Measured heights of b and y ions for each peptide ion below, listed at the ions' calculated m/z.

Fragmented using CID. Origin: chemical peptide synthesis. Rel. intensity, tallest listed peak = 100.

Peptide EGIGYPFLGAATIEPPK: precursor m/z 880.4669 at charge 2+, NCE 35
300.155[1](b3)  341.218[9](y3)  357.177[1](b4)  442.248[1](y9²⁺)  470.261[3](y4)
520.240[8](b5)  572.324[1](y11²⁺)  583.345[1](y5)  617.293[1](b6)  620.850[8](y12²⁺)
684.393[3](y6)  702.382[3](y13²⁺)  730.893[1](y14²⁺)  755.430[4](y7)  764.361[2](b7)
787.435[3](y15²⁺)  815.946[1](y16²⁺)  826.467[3](y8)  883.488[1](y9)  934.467[1](b9)
996.572[6](y10)  1005.504[1](b10)  1076.541[1](b11)  1143.641[2](y11)  1177.589[1](b12)
1240.694[100](y12)  1290.673[2](b13)  1403.757[3](y13)  1419.715[8](b14)  1460.778[4](y14)
1516.768[1](b15)  1573.862[1](y15)  1613.821[1](b16)  1630.884[1](y16)

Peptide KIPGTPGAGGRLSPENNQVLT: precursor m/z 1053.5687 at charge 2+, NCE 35
332.218[1](y3)  339.239[1](b3)  396.261[1](b4)  460.277[1](y4)  497.308[1](b5)
553.327[1](b12²⁺)  574.320[1](y5)  594.361[1](b6)  645.370[1](b14²⁺)  651.382[1](b7)
664.352[1](y12²⁺)  688.362[1](y6)  722.420[1](b8)  756.892[1](y15²⁺)  779.441[1](b9)
805.418[9](y16²⁺)  817.405[18](y7)  823.934[2](b17²⁺)  836.462[1](b10)  855.942[3](y17²⁺)
884.453[1](y18²⁺)  887.963[3](b18²⁺)  914.458[8](y8)  932.979[100](y19²⁺)  937.498[14](b19²⁺)
989.521[10](y20²⁺)  992.564[1](b11)  994.040[25](b20²⁺)  1001.490[2](y9)  1105.648[1](b12)
1114.574[1](y10)  1192.680[3](b13)  1270.675[1](y11)  1289.732[1](b14)  1327.696[1](y12)
1384.718[3](y13)  1418.775[2](b15)  1455.755[1](y14)  1512.776[1](y15)  1532.818[1](b16)
1609.829[11](y16)  1646.861[1](b17)  1710.877[1](y17)  1767.898[1](y18)  1774.919[1](b18)
1864.951[3](y19)  1978.035[1](y20)

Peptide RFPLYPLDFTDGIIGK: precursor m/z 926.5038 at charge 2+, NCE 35
304.177[4](b2)  317.218[20](y3)  401.230[2](b3)  430.302[4](y4)  483.251[3](y9²⁺)
487.324[72](y5)  501.774[2](b8²⁺)  514.314[16](b4)  575.308[3](b9²⁺)  588.319[2](y11²⁺)
602.351[28](y6)  677.377[68](b5)  683.346[5](b11²⁺)  703.398[15](y7)  711.856[8](b12²⁺)
726.393[5](y13²⁺)  768.398[17](b13²⁺)  774.430[11](b6)  824.940[15](b14²⁺)  850.467[67](y8)
853.451[10](b15²⁺)  887.514[19](b7)  965.494[9](y9)  1002.541[98](b8)  1078.578[11](y10)
1149.609[18](b9)  1175.631[43](y11)  1250.657[30](b10)  1338.694[13](y12)  1365.684[100](b11)
1422.705[17](b12)  1451.778[2](y13)  1535.789[28](b13)  1548.831[8](y14)  1648.873[42](b14)
1695.899[2](y15)  1705.895[7](b15)

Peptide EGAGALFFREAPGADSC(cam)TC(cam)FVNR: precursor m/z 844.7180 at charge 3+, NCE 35
258.108[1](b3)  268.153[1](y4²⁺)  289.162[3](y2)  315.130[1](b4)  348.168[1](y5²⁺)
386.167[2](b5)  388.230[4](y3)  475.248[1](b9²⁺)  478.707[3](y7²⁺)  499.251[4](b6)
522.224[2](y8²⁺)  535.299[9](y4)  575.288[7](b11²⁺)  615.255[2](y10²⁺)  623.814[4](b12²⁺)
643.766[5](y11²⁺)  646.320[4](b7)  652.325[7](b13²⁺)  687.844[13](b14²⁺)  692.293[100](y12²⁺)
695.329[12](y5)  727.811[8](y13²⁺)  745.357[10](b15²⁺)  788.873[23](b16²⁺)  792.333[8](y14²⁺)
793.388[5](b8)  796.377[17](y6)  868.888[5](b17²⁺)  870.383[8](y15²⁺)  919.412[4](b18²⁺)
943.917[13](y16²⁺)  949.489[5](b9)  956.408[9](y7)  999.428[5](b19²⁺)  1017.451[35](y17²⁺)
1043.440[10](y8)  1072.962[4](b20²⁺)  1073.994[11](y18²⁺)  1078.532[5](b10)  1109.512[7](y19²⁺)
1122.496[15](b21²⁺)  1138.023[5](y20²⁺)  1149.569[30](b11)  1158.467[10](y9)  1173.541[2](y21²⁺)
1179.518[3](b22²⁺)  1229.504[3](y10)  1246.621[1](b12)  1286.525[4](y11)  1303.643[1](b13)
1374.680[1](b14)  1383.578[13](y12)  1454.615[1](y13)  1489.707[1](b15)  1576.739[1](b16)
1583.658[1](y14)

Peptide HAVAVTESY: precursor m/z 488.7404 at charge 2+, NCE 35
182.081[52](y1)  209.103[1](b2)  269.113[66](y2)  290.166[1](b6²⁺)  308.172[2](b3)
354.687[4](b7²⁺)  379.209[4](b4)  398.156[64](y3)  398.203[64](b8²⁺)  478.277[66](b5)
499.203[47](y4)  579.325[16](b6)  598.272[3](y5)  669.309[2](y6)  708.367[79](b7)
768.377[1](y7)  795.400[100](b8)

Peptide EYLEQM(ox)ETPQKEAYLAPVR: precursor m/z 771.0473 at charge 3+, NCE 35
274.187[1](y2)  278.184[1](y5²⁺)  293.113[4](b2)  359.716[3](y6²⁺)  371.240[32](y3)
406.197[4](b3)  442.277[71](y4)  523.803[14](y9²⁺)  535.240[4](b4)  555.361[88](y5)
587.833[2](y10²⁺)  636.359[67](y11²⁺)  663.298[2](b5)  686.883[41](y12²⁺)  697.319[3](b11²⁺)
718.425[100](y6)  751.404[14](y13²⁺)  789.462[43](y7)  810.334[3](b6)  888.951[55](y15²⁺)
918.504[16](y8)  939.376[8](b7)  1040.424[16](b8)  1069.012[3](b18²⁺)  1137.477[1](b9)
1174.658[1](y10)  1265.535[5](b10)  1271.711[1](y11)  1372.758[1](y12)  1501.801[1](y13)
1593.710[1](b13)  1756.773[1](b14)

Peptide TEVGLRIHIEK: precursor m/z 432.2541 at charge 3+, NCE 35
147.113[1](y1)  195.123[1](y3²⁺)  231.098[13](b2)  263.653[1](y4²⁺)  276.155[1](y2)
320.195[1](y5²⁺)  328.690[1](b6²⁺)  330.166[1](b3)  385.232[1](b7²⁺)  387.187[1](b4)
389.239[1](y3)  398.245[1](y6²⁺)  453.761[1](b8²⁺)  454.787[1](y7²⁺)  483.298[14](y8²⁺)
500.271[1](b5)  510.303[1](b9²⁺)  526.298[1](y4)  532.832[100](y9²⁺)  574.825[3](b10²⁺)
597.354[8](y10²⁺)  639.382[1](y5)  656.373[1](b6)  769.457[1](b7)  795.484[1](y6)
906.516[1](b8)  908.568[1](y7)  965.589[1](y8)  1019.600[1](b9)